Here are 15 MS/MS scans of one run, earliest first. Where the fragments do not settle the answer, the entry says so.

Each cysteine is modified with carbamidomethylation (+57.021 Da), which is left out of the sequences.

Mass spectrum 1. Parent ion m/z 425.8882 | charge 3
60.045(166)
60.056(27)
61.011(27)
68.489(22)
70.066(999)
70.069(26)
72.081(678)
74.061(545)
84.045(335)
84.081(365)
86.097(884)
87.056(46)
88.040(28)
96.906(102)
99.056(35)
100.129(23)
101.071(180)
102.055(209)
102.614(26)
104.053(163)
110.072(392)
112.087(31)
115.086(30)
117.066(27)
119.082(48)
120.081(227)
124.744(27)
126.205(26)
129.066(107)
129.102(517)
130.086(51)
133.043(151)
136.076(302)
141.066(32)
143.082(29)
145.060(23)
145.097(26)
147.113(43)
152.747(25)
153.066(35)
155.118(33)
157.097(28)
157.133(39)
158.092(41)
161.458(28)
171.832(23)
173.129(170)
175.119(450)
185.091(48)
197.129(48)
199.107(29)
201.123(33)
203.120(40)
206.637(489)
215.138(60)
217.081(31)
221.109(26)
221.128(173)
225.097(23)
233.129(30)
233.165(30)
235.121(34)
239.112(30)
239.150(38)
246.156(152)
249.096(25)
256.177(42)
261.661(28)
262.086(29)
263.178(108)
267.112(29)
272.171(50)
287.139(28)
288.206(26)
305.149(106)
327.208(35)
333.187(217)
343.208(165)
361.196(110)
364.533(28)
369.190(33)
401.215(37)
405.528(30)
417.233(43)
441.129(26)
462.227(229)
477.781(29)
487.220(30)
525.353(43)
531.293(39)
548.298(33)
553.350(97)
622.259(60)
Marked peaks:
175.12 → y1 +R
246.16 → y2 +A
333.19 → y3 +S
462.23 → y4 +E
622.26 → y5 +C
256.18 → b2 +VR
343.21 → b3 +S
553.35 → b5 +PL
158.09 → y1-NH3
239.15 → b2-NH3
120.08 → b2-NH3++
525.35 → a5
60.05 → S immonium
70.07 → P immonium
72.08 → V immonium
74.06 → T immonium
84.05 → E-H2O immonium
86.10 → L/I immonium
102.06 → E immonium
112.09 → R-NH3 immonium
133.04 → C(cam) immonium
Proposed peptide: VRSPLTCESAR (probable, 95%)
Modifications: only the fixed ones

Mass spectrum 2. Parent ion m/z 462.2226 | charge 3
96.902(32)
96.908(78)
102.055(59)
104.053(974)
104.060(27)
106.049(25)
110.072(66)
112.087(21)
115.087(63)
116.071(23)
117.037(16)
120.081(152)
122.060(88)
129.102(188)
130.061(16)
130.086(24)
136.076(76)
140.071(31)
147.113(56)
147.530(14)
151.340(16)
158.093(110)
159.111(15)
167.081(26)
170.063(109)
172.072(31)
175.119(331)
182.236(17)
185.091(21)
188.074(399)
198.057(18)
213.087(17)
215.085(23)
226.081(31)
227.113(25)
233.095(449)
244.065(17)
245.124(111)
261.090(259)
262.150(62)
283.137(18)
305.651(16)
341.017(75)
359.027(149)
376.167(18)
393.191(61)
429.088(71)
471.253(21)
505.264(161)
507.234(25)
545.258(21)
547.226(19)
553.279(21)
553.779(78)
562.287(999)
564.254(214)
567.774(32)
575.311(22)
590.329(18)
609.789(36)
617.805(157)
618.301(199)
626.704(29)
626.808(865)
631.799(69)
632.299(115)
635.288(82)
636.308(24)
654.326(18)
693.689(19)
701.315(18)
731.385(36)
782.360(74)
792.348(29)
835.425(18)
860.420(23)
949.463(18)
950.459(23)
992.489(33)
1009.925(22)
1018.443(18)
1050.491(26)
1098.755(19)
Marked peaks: none made
Proposed peptide: unidentified

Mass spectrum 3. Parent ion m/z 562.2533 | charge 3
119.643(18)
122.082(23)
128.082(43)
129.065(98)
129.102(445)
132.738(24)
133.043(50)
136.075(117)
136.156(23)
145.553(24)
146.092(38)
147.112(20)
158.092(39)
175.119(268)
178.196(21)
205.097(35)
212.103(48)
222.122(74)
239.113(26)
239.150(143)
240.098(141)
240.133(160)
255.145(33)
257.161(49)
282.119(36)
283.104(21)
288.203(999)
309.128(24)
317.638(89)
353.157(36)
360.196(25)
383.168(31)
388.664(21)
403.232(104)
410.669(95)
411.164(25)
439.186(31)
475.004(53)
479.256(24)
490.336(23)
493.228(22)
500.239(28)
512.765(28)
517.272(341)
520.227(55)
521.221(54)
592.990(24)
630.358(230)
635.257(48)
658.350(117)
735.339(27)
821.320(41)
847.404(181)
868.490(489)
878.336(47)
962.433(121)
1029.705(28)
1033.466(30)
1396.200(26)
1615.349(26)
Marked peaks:
175.12 → y1 +R
288.20 → y2 +I
403.23 → y3 +D
517.27 → y4 +N
630.36 → y5 +L
847.40 → y7 +GC
962.43 → y8 +D
1033.47 → y9 +A
158.09 → y1-NH3
500.24 → y4-NH3
239.11 → b2-H2O
240.10 → b2-NH3
383.17 → b4-H2O
520.23 → b5-H2O
635.26 → b6-NH3
317.64 → b6-H2O++
353.16 → b7-H2O++
821.32 → b8-NH3
410.67 → b8-H2O++
411.16 → b8-NH3++
878.34 → b9-NH3
439.19 → b9-H2O++
282.12 → internal-SGH
309.13 → internal-GHN
133.04 → C(cam) immonium
Proposed peptide: QQSGHNADGCLNDIR (secure, 99%)
Modifications: only the fixed ones

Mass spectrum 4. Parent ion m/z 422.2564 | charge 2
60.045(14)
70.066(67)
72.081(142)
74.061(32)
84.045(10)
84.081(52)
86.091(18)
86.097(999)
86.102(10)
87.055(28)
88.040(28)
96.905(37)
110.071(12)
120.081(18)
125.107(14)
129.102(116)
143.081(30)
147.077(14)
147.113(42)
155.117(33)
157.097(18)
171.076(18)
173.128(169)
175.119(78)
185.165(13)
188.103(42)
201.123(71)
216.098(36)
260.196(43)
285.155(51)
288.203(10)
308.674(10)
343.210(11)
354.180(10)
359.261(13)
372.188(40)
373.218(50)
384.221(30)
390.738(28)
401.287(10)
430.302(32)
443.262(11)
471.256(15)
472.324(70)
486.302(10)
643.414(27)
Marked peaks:
175.12 → y1 +R
288.20 → y2 +I
401.29 → y3 +I
472.32 → y4 +A
372.19 → b3 +KNE
354.18 → b3-H2O
84.05 → E-H2O immonium
84.08 → K-NH3 immonium
86.10 → L/I immonium
87.06 → N immonium
Proposed peptide: KNEAIIR (outside chance, 35%)

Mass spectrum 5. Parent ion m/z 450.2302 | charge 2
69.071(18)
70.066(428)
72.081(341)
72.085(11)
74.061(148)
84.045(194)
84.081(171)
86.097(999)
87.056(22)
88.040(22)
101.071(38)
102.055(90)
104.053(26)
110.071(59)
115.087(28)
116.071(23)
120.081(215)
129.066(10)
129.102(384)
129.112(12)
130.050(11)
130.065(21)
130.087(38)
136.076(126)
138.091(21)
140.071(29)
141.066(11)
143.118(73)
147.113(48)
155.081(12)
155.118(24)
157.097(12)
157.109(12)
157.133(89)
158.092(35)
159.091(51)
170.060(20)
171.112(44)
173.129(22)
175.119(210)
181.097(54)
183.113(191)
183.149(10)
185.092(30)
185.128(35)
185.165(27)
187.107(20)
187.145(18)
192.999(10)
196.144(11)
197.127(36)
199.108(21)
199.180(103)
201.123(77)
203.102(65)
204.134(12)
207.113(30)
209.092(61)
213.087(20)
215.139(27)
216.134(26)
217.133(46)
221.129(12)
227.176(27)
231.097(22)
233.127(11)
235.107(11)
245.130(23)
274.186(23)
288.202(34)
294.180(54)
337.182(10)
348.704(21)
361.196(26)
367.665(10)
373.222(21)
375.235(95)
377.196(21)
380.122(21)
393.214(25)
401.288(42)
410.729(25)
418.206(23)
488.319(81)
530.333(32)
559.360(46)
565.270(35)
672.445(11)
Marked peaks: none made
Proposed peptide: unassigned

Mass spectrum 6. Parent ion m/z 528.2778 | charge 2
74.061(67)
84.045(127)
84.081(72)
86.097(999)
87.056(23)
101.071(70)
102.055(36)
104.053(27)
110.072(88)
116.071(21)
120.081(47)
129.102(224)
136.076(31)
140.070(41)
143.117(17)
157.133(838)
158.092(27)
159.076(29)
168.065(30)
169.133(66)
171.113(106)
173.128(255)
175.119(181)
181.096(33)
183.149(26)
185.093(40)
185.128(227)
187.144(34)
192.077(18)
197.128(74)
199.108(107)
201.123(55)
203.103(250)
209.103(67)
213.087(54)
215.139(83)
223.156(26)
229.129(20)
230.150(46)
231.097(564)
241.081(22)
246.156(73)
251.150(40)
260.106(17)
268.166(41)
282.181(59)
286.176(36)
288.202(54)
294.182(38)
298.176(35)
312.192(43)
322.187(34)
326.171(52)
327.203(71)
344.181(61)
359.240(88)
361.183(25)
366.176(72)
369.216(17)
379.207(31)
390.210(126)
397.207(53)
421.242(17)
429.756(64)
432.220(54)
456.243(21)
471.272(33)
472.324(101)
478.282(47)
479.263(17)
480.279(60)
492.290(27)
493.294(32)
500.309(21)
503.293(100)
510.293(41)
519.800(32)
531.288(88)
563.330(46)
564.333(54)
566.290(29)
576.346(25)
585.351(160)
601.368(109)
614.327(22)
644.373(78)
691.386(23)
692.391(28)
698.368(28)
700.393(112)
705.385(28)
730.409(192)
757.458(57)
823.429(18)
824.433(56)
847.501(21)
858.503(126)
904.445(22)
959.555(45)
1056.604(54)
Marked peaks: none made
Proposed peptide: unassigned
Several fragments fit a peptide of similar m/z: VPTLLVAGER (2+), giving y1 175.12, b2 197.13, b3 298.18, y3 361.18, y4 432.22, y5 531.29, y6 644.37, y7 757.46, y8 858.50

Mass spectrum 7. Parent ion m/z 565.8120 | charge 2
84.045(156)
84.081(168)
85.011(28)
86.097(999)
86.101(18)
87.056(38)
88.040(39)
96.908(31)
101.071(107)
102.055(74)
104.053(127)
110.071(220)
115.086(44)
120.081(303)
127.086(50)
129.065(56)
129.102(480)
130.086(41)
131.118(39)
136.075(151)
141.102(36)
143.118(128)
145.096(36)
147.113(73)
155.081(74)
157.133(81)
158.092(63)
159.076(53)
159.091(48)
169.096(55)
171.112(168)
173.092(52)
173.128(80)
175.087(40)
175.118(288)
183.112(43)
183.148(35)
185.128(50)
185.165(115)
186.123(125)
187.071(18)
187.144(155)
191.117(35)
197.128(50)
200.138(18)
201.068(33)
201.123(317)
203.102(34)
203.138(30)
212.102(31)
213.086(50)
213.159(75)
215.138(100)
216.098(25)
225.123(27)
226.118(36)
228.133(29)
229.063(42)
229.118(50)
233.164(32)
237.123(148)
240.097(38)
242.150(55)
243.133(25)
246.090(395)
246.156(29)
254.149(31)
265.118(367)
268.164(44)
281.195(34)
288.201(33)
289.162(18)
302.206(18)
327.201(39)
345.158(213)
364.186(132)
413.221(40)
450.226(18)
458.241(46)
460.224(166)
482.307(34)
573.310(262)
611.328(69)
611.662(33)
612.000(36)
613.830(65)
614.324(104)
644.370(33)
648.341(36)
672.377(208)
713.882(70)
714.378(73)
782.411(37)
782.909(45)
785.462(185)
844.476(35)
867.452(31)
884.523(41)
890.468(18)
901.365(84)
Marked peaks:
175.12 → y1 +R
289.16 → y3 +GG
460.22 → y5 +GN
573.31 → y6 +I
672.38 → y7 +V
785.46 → y8 +L
884.52 → y9 +V
246.09 → b2 +MN
345.16 → b3 +V
458.24 → b4 +L
158.09 → y1-NH3
229.06 → b2-NH3
327.20 → internal-NVL
86.10 → L/I immonium
87.06 → N immonium
104.05 → M immonium
Proposed peptide: MNVLVIGNGGR with an M+1 precursor (probable, 90%)
Modifications: none

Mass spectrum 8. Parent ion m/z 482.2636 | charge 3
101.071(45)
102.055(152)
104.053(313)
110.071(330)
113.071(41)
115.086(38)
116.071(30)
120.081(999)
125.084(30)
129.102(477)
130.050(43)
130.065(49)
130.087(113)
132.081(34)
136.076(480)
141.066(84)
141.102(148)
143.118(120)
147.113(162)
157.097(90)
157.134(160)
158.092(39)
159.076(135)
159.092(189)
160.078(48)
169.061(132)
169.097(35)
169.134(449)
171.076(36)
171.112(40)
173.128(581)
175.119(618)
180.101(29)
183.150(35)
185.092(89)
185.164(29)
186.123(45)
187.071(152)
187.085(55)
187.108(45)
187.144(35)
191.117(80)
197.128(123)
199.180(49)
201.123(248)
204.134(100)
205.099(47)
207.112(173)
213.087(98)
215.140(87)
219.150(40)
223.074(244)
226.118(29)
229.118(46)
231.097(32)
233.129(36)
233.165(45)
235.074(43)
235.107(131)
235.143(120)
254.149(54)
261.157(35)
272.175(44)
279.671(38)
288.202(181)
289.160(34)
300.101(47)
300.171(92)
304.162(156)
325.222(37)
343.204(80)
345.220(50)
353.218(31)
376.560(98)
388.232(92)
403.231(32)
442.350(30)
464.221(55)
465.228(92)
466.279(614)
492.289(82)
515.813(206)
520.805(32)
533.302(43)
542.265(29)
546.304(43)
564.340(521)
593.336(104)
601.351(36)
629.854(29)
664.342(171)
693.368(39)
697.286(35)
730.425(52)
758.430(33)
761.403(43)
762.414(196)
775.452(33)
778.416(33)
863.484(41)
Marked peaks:
175.12 → y1 +R
775.45 → y6
388.23 → y6++
466.28 → y8++ +GV
515.81 → y9++ +V
564.34 → y10++ +P
376.56 → y10+++
629.85 → y11++ +M
187.07 → b2 +EG
158.09 → y1-NH3
758.43 → y6-NH3
169.06 → b2-H2O
300.10 → b3-H2O
102.06 → a1
159.08 → a2
254.15 → internal-PVG
353.22 → internal-PVGV
104.05 → M immonium
Proposed peptide: EGMPVGVMVTLRR (probable, 90%)
Modifications: none

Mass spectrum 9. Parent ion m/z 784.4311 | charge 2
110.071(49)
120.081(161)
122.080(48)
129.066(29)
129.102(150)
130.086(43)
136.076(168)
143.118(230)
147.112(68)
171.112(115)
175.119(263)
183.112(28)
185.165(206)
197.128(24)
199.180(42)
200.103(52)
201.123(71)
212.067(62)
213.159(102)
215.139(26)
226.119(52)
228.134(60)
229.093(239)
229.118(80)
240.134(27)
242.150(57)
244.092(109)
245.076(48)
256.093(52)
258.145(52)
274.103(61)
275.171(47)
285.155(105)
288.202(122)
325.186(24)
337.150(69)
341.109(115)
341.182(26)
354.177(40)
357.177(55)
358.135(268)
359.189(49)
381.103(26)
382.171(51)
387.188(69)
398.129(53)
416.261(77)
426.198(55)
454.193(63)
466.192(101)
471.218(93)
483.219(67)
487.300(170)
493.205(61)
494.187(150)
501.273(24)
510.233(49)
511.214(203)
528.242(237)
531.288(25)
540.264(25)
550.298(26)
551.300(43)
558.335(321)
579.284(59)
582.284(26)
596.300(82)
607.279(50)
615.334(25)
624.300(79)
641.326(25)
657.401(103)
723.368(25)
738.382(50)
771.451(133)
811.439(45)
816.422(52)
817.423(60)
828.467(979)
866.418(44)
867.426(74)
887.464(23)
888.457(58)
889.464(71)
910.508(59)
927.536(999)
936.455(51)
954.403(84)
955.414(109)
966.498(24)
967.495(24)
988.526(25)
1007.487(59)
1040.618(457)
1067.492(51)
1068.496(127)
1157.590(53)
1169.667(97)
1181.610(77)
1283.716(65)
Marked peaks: none made
Proposed peptide: unassigned

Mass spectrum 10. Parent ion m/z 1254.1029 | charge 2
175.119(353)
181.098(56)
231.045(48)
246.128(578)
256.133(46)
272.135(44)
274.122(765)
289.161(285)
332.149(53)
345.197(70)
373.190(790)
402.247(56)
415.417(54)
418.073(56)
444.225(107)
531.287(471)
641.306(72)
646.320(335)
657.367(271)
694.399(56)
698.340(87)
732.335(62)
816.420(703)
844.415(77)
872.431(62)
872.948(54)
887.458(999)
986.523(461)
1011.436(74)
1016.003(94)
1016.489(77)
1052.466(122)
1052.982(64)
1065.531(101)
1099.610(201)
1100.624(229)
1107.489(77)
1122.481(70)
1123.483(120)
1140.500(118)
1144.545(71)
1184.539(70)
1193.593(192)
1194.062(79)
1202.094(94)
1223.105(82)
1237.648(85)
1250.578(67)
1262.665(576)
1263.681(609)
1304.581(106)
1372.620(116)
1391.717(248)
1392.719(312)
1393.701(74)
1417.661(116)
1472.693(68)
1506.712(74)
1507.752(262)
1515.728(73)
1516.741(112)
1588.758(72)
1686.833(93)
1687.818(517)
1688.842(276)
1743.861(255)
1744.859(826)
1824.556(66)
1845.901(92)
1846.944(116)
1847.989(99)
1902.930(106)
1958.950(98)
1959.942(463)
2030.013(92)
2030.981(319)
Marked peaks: none made
Proposed peptide: no peptide assigned

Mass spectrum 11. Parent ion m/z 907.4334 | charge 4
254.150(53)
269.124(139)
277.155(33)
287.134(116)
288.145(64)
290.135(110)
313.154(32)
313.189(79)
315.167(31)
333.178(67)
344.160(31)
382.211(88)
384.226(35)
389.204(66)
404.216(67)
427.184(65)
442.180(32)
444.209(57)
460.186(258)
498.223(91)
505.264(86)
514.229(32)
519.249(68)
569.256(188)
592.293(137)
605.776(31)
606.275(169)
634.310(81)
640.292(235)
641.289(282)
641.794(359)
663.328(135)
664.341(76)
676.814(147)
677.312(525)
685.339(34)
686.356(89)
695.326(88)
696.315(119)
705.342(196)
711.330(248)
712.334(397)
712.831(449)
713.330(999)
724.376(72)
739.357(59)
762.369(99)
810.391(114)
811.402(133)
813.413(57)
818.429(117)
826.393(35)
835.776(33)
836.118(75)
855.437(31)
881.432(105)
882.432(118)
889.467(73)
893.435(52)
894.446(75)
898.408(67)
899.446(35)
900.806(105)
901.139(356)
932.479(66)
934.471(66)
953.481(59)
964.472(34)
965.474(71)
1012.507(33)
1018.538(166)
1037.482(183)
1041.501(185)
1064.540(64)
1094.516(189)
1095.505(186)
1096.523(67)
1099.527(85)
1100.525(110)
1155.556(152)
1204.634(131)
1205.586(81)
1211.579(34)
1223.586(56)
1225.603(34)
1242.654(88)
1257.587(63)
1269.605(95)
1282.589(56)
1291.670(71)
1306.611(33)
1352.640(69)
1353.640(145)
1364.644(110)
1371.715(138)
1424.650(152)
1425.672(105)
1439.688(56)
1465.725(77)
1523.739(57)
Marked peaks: none made
Proposed peptide: no peptide assigned

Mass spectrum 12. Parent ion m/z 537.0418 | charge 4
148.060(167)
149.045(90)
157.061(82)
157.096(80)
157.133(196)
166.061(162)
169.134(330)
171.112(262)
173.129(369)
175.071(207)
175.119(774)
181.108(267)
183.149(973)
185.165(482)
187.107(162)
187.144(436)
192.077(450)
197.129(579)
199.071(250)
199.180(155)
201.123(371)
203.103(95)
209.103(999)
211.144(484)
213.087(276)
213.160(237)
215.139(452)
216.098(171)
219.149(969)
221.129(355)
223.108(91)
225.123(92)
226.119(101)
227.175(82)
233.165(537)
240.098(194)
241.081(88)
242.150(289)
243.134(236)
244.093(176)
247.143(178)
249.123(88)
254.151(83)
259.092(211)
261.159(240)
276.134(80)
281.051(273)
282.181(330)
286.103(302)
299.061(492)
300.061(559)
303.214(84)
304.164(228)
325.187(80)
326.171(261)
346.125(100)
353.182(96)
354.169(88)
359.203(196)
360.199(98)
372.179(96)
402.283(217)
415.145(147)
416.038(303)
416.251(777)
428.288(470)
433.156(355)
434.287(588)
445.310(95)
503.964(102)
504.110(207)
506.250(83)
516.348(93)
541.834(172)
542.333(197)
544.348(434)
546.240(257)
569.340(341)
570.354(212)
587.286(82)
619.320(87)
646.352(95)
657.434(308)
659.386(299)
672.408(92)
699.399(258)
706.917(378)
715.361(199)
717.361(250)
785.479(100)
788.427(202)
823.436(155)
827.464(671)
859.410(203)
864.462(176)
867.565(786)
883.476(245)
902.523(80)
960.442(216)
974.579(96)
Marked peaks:
175.12 → y1 +R
303.21 → y2 +K
402.28 → y3 +V
659.39 → y6 +DAA
788.43 → y7 +E
715.36 → y12++
646.35 → y17+++
209.10 → b2 +AH
181.11 → a2
Proposed peptide: AHPLALLHFDELEDAAVKR (probable, 85%)
Modifications: none
Probably co-isolated: SSEELQQFITNPIIKPATK (4+), giving b2 175.07, y4 416.25, b4 433.16, y5 544.35, b5 546.24, y6 657.43, y8 867.57

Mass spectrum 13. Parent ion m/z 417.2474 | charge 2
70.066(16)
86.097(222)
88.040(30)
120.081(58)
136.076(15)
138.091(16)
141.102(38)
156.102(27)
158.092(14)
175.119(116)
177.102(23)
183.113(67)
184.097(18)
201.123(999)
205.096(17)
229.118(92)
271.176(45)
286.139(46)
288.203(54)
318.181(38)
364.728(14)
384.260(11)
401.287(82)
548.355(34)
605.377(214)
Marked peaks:
175.12 → y1 +R
288.20 → y2 +I
401.29 → y3 +L
548.36 → y4 +F
286.14 → b3 +TSP
158.09 → y1-NH3
271.18 → y2-NH3
384.26 → y3-NH3
70.07 → P immonium
86.10 → L/I immonium
120.08 → F immonium
Proposed peptide: TSPFLIR (favoured, 75%)

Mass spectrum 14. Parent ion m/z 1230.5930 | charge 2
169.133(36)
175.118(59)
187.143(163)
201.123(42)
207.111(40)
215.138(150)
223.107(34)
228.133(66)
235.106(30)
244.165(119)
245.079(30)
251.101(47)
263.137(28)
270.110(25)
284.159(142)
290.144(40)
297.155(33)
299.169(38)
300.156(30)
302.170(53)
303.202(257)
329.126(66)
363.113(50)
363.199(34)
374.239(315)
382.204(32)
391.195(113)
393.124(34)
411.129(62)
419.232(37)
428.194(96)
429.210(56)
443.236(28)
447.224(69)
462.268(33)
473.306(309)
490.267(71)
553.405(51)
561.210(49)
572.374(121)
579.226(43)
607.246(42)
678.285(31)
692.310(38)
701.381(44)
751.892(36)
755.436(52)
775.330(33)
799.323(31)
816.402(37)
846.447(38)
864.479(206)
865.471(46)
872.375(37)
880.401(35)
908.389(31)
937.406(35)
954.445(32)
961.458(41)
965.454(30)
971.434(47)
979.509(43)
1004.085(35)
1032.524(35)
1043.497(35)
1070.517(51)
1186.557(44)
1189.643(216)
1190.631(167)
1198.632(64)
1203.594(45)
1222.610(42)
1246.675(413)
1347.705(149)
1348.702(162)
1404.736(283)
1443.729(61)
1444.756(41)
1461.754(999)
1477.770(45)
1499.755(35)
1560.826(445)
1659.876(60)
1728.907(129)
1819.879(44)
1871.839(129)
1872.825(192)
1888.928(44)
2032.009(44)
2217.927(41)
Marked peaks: none made
Proposed peptide: none found

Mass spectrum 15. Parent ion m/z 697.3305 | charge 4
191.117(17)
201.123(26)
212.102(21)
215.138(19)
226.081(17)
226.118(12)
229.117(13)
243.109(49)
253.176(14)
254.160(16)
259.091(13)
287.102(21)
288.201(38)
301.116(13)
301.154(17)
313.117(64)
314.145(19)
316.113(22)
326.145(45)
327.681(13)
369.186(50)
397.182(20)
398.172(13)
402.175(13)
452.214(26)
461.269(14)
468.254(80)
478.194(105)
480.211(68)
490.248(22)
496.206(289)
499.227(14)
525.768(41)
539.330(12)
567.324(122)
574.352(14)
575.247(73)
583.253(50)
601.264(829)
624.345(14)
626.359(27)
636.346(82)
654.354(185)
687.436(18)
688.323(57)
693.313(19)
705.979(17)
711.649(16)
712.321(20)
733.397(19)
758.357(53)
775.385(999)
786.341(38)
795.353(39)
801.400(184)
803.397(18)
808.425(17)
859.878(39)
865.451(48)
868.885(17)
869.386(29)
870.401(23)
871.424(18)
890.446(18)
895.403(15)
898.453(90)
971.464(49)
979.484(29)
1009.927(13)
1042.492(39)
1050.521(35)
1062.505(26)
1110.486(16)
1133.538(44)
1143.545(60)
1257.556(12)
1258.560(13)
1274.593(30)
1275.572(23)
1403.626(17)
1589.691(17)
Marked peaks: none made
Proposed peptide: unknown

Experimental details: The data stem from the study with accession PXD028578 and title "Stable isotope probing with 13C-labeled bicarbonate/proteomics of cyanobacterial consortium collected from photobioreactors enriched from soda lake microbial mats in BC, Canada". Conditions of this sample: organism: cyanobacterial consortium (Candidatus Phormidium alkaliphilum with heterotrophic bacteria); material: cell pellet; treatment: 13C-bicarbonate (2% 13C); setting: stirred photobioreactor, 16:8 h light:dark. Cleaved with trypsin. Fragment spectra were generated by HCD and measured on Q Exactive.